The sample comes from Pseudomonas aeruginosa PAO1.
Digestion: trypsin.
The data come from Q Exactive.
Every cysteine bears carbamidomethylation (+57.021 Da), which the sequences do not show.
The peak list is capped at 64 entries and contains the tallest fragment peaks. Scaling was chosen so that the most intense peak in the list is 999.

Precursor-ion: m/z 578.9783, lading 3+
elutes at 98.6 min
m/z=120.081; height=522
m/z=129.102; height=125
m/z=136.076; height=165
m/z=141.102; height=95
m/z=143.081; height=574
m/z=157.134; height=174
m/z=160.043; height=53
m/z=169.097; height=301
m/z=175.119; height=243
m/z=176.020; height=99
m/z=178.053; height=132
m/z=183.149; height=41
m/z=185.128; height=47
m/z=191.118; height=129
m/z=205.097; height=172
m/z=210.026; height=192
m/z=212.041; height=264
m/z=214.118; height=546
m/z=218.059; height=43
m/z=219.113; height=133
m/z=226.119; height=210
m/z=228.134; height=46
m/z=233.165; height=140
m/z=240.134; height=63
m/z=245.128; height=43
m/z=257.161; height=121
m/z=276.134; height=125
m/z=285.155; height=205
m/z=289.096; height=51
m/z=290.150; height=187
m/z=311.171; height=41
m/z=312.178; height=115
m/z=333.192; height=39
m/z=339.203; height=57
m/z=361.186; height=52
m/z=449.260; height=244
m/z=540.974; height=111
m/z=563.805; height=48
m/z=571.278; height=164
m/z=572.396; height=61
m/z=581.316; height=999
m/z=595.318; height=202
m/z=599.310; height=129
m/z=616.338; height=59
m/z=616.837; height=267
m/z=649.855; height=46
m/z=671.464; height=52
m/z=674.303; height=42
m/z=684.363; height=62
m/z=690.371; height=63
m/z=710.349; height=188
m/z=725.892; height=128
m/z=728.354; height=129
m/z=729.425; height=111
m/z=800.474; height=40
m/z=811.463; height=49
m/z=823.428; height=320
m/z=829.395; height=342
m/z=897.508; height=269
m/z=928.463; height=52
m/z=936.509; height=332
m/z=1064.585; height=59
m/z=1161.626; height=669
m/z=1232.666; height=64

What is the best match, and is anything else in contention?
AAAAAFAPQLLDYKER (0.99)

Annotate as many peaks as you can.
y1 175.119
y4 595.318
y5 710.349
y6 823.428
y7 936.509
y8 1064.585
y9 1161.626
y9^2 581.316
y10 1232.666
y10^2 616.837
y11^2 690.371
y12^2 725.892
b2 143.081
b3 214.118
b4 285.155
a4 257.161
internal AP-CO 141.102
internal AP 169.097
internal AF-CO 191.118
internal AF 219.113
internal PQ 226.119
internal AAF 290.150
internal PQL 339.203
internal AAAF 361.186
immonium F 120.081
immonium Y 136.076

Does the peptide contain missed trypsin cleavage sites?
Missed sites: 1, after K14.

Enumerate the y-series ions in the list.
y1, y4, y5, y6, y7, y8, y9, y10, y11 and y12.

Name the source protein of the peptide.
AmbC (ambC, Q9I1H1), residues 87 to 102.

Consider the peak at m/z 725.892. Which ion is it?
m/z 725.892 corresponds to y12^2, i.e. the last 12 residues (AFAPQLLDYKER), charge 2+.